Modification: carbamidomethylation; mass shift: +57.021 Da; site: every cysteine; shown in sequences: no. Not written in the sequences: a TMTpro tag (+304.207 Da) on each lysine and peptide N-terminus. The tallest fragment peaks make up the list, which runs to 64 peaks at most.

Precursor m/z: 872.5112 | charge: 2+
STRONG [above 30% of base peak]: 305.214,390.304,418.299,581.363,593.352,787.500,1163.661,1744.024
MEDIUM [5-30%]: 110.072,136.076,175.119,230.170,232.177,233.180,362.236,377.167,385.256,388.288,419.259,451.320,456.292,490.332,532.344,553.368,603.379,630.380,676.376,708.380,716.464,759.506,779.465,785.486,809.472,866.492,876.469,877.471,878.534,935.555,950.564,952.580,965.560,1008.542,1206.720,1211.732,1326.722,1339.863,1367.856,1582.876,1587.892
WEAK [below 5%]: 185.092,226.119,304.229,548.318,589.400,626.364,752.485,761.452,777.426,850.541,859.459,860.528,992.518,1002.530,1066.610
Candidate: LYPTVGKPSSS - 0.99
Modified residues: only the fixed ones; Formula: C67[13C]14H132N14[15N]4O23; Theoretical neutral mass: 1743.0064 Da; Precursor error: +0.8 ppm; Intensity explained: 54%; Backbone bonds with an ion: 7 of 10; Observed mass: 1743.008 Da; Residues whose order the peaks leave open: P8-S11
Labelled peaks: 136.076 (Imm-Y) | 305.214 (cleaved tag) | 377.167 (y4) | 390.304 (a1) | 418.299 (b1) | 553.368 (a2) | 581.363 (b2) | 589.400 (int. VGK) | 761.452 (b4-H2O) | 779.465 (b4) | 787.500 (int. PTVGK) | 809.472 (y5) | 850.541 (a5) | 860.528 (b5-H2O) | 866.492 (y6) | 878.534 (b5) | 935.555 (b6) | 965.560 (y7) | 1066.610 (y8) | 1163.661 (y9) | 1326.722 (y10) | 1339.863 (a7) | 1367.856 (b7) | 1744.024 (precursor)

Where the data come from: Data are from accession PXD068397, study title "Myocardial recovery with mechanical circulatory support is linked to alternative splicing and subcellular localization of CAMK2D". The sample originates from Homo sapiens. Digestion: trypsin. MS used: Q Exactive HF-X. Charge deconvolution was applied to those fragments whose charge was readable.